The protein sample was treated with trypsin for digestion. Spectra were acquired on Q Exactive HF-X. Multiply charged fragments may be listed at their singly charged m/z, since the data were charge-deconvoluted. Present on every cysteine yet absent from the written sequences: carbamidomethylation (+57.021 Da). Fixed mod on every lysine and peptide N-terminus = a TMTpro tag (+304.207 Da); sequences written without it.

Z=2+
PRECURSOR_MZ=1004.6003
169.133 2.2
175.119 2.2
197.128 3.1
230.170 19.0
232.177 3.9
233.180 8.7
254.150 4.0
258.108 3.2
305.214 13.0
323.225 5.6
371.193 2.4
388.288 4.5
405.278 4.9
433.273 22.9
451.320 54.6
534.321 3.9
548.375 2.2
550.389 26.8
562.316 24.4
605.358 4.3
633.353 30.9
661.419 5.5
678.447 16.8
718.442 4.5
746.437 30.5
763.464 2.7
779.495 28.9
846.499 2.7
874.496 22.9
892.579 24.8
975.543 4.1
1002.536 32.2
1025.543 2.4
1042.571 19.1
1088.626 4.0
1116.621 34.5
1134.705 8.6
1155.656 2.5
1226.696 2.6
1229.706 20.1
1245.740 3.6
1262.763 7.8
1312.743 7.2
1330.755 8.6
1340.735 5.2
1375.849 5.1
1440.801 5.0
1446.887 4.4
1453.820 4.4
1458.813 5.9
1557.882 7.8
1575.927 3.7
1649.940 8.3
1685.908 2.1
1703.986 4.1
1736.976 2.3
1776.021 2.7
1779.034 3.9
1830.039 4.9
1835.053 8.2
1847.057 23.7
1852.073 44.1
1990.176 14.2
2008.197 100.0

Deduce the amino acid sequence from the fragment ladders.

Precursor m/z 1004.6003, charge 2+, neutral mass 2007.186 Da.

y series read C-terminus first; origin at water plus a proton (19.018):
y1 451.320: +432.302 = K(+304.21)
y2 550.389: +99.069 = V
y3 678.447: +128.058 = Q
y4 779.495: +101.048 = T
y5 892.579: +113.084 = L/I
y7 1134.705: +242.126 = possibly E + L/I (order not shown)
y8 1262.763: +128.058 = Q
y9 1375.849: +113.086 = L/I
y10 1446.887: +71.038 = A
y11 1575.927: +129.040 = E
Last y -> MH+ (whole peptide): 432.27 = Q with the terminal +304.21

b ions read from the N-terminal end; the starting point is a proton (1.007):
b1 433.273: +432.266 = Q with the terminal +304.21
b2 562.316: +129.043 = E
b3 633.353: +71.037 = A
b4 746.437: +113.084 = L/I
b5 874.496: +128.059 = Q
b7 1116.621: +242.125 = possibly E + L/I (order not shown)
b8 1229.706: +113.085 = L/I
b9 1330.755: +101.049 = T
b10 1458.813: +128.058 = Q
b11 1557.882: +99.069 = V
Step from the final b ion to the whole peptide (MH+ - H2O): 432.30 = K(+304.21)

That gives QEALQ[gap 242.125]LTQVK; these steps do not settle the rest. L = Leu or Ile.

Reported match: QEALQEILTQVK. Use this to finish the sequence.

EI accounts for the 242.125 gap (calc. 242.127).
Whole peptide: calculated 2007.186 Da, measured 2007.186.

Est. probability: 0.99
Peak labels: 258.11: QE internal, 305.21: intact tag, 371.19: LQE internal, 405.28: a1, 433.27: b1, 451.32: y1, 534.32: a2, 550.39: y2, 562.32: b2, 605.36: a3, 633.35: b3, 661.42: y3-NH3, 678.45: y3, 718.44: a4, 746.44: b4, 779.50: y4, 846.50: a5, 874.50: b5, 892.58: y5, 1088.63: a7, 1116.62: b7, 1134.71: y7, 1229.71: b8, 1245.74: y8-NH3, 1262.76: y8, 1312.74: b9-H2O, 1330.76: b9, 1375.85: y9, 1440.80: b10-H2O, 1446.89: y10, 1458.81: b10, 1557.88: b11, 1575.93: y11, 2008.20: prec